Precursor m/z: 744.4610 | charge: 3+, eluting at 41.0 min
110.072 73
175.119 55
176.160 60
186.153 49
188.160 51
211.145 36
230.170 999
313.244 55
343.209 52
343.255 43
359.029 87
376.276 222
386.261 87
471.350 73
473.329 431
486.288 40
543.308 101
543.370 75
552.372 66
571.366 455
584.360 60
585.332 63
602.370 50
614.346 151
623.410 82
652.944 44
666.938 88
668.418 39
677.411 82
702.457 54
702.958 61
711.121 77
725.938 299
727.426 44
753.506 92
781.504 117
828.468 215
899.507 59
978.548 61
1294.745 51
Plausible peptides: {"[TMT6plex]-LK[Succinyl]PLPPK[TMT6plex]APEEPK[TMT6plex]": "good, 90%"}
Modifications: a TMT 6/10/11-plex tag on the N-terminus, succinylation on K2, a TMT 6/10/11-plex tag on K7 and a TMT 6/10/11-plex tag on K13; Chemical formula: C96[13C]12H178N19[15N]3O27; Calculated mass: 2230.3545 Da; Mass error: +3.0 ppm; Matched intensity: 74%; Protein match: Titin (Ttn, A2ASS6); Taxon: Mus musculus; Neutral mass: 2230.361 Da
Fragment annotation:
110.072 73 none
175.119 55 none
176.160 60 none
186.153 49 none
188.160 51 none
211.145 36 int PL
230.170 999 cleaved tag
313.244 55 none
343.209 52 none
343.255 43 b1
359.029 87 none
376.276 222 y1
386.261 87 none
471.350 73 none
473.329 431 y2
486.288 40 none
543.308 101 none
543.370 75 a2
552.372 66 int PPK[TMT6plex]
571.366 455 b2
584.360 60 y3-H2O
585.332 63 none
602.370 50 y3
614.346 151 none
623.410 82 int PPK[TMT6plex]A
652.944 44 none
666.938 88 b7 2+
668.418 39 b3
677.411 82 y8 2+
702.457 54 b8 2+
702.958 61 b8 2+ isotope
711.121 77 none
725.938 299 y9 2+
727.426 44 none
753.506 92 a4
781.504 117 b4
828.468 215 y5
899.507 59 y6
978.548 61 none
1294.745 51 none

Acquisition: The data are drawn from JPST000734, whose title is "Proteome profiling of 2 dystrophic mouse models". The sample comes from Mus musculus. Sample conditions: strain: C57BL/6 background; material: tibialis anterior muscle; health: mixed: healthy and Duchenne muscular dystrophy models; time: 16 weeks of age; multiplexed genotypes: wild type, mdx, mdx52 (3 mice each); fraction: IEF fraction 72. Protein digestion was performed with trypsin. Peptides were fragmented with HCD and the spectra were recorded on Q Exactive.